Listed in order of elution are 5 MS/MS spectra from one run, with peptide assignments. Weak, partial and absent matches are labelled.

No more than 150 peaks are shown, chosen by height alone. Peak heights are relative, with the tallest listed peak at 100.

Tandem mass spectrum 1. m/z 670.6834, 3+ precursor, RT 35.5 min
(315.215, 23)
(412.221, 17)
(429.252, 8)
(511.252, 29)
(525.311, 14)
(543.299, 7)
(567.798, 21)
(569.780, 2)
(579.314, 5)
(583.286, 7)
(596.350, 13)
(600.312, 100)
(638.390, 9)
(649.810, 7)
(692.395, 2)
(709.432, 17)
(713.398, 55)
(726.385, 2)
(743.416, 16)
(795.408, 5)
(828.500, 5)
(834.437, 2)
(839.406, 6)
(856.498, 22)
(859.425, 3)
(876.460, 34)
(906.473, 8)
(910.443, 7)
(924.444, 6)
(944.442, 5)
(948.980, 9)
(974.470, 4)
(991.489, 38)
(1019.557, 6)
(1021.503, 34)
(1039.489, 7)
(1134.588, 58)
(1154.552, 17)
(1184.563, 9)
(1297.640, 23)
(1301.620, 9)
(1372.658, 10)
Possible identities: {"IPEK[Carbamidomethyl]LAFYDYIGNNPAK": "fair", "IPE[Carbamidomethyl]KLAFYDYIGNNPAK": "speculative"}
Fragment assignments, taking the likeliest candidate: y4-NH3 412.221, y4 429.252, b4 525.311, b9++ 567.798, y6-NH3 583.286, y6 600.312, b5 638.390, b6-NH3 692.395, b6 709.432, y7 713.398, int. PEK[Carbamidomethyl]LAF 743.416, a7 828.500, b7 856.498, y8-NH3 859.425, y8 876.460, y16++ 948.980, y9-NH3 974.470, y9 991.489, b8 1019.557, b9 1134.588, y10 1154.552, b10 1297.640, y11 1301.620, y12 1372.658

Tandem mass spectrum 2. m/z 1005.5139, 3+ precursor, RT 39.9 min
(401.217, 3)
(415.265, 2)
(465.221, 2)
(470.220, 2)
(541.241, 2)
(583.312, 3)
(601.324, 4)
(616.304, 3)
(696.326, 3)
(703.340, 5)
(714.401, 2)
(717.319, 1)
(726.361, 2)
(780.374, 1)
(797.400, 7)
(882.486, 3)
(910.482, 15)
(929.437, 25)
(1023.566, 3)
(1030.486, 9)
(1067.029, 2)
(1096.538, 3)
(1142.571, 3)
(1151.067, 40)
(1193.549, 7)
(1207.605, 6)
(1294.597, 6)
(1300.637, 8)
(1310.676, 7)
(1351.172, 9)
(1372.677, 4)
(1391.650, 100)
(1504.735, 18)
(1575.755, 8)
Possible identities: {"SIITGELPAGWEK[Carbamidomethyl]ALPTYTPESPGDATR": "fair", "SIITGELPAGWE[Carbamidomethyl]KALPTYTPESPGDATR": "speculative"}
Fragment assignments, taking the likeliest candidate: y9++ 465.221, int. PAGWE 541.241, b6-H2O 583.312, b6 601.324, y6 616.304, y13++ 696.326, y7 703.340, b7 714.401, int. PAGWEK[Carbamidomethyl] 726.361, b9 882.486, y9 929.437, y10 1030.486, y19++ 1067.029, y21-NH3++ 1142.571, y21++ 1151.067, y11 1193.549, y22++ 1207.605, y12 1294.597, y24++ 1300.637, y25++ 1351.172, y13 1391.650, y14 1504.735, y15 1575.755

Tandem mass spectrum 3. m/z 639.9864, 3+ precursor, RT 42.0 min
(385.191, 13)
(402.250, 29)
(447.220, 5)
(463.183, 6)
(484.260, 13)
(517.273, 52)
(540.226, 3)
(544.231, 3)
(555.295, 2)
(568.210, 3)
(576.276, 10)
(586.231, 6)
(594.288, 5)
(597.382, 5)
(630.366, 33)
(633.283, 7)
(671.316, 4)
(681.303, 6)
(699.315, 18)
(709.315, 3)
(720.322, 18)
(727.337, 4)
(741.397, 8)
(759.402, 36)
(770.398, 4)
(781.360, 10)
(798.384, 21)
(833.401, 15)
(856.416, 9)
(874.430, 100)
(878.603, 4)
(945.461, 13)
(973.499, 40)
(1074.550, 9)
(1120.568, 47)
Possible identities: {"E[Methyl]NAPC[Carbamidomethyl]IVFVDEIDAVGR": "good"}
Mods: methylation on E1 and carbamidomethylation on C5
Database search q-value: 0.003
Fragment assignments: y4 402.250, y5 517.273, b5 586.231, y6 630.366, a6 671.316, b6-H2O 681.303, b6 699.315, y7-H2O 741.397, y7 759.402, b7-NH3 781.360, b7 798.384, y8-H2O 856.416, y8 874.430, b8 945.461, y9 973.499, y10 1120.568

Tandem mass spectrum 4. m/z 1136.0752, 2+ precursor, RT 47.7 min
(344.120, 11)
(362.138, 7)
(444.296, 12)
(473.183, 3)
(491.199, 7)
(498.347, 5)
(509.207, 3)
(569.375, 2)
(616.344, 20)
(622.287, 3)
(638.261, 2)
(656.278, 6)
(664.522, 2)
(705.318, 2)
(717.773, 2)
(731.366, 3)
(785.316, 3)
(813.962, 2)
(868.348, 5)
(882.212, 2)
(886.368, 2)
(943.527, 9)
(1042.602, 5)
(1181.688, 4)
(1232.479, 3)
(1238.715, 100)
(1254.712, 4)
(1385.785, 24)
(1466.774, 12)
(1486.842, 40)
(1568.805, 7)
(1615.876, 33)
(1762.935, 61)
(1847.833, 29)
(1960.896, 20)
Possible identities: {"M[Dioxidation]PTFFETFPVVLVDGDGIVR": "good"}
Mods: dioxidation on M1
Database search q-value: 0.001
Fragment assignments: b3 362.138, y4 444.296, b4-H2O 491.199, b4 509.207, y6 616.344, int. PTFFE 622.287, b5-H2O 638.261, b5 656.278, y7 731.366, b6 785.316, b7-H2O 868.348, b7 886.368, y9 943.527, y10 1042.602, y12 1238.715, y13 1385.785, y14 1486.842, y15 1615.876, y16 1762.935

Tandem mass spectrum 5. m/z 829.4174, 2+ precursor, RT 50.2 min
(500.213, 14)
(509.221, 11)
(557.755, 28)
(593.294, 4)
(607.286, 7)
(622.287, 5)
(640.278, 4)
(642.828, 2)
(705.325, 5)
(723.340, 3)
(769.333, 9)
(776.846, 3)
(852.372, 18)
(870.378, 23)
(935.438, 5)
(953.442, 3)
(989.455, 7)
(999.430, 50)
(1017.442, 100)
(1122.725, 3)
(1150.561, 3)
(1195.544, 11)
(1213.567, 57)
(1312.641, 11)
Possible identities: {"M[Oxidation]PTFFETFPVVLVD": "fair"}
Fragment assignments: int. PTFFE 622.287, b5 640.278, b6-CH4SO 705.325, int. PTFFET 723.340, b6 769.333, b7-H2O 852.372, b7 870.378, b8-CH4SO 953.442, a8 989.455, b8-H2O 999.430, b8 1017.442, b10-H2O 1195.544, b10 1213.567, b11 1312.641

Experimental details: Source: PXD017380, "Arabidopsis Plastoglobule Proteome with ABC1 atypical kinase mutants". Organism(s): Arabidopsis thaliana. Sample details: strain: Col-0; time: 2.5 weeks growth; medium: soil, 16 hour photoperiod. Digestion protease: trypsin. Acquisition was done on Q Exactive.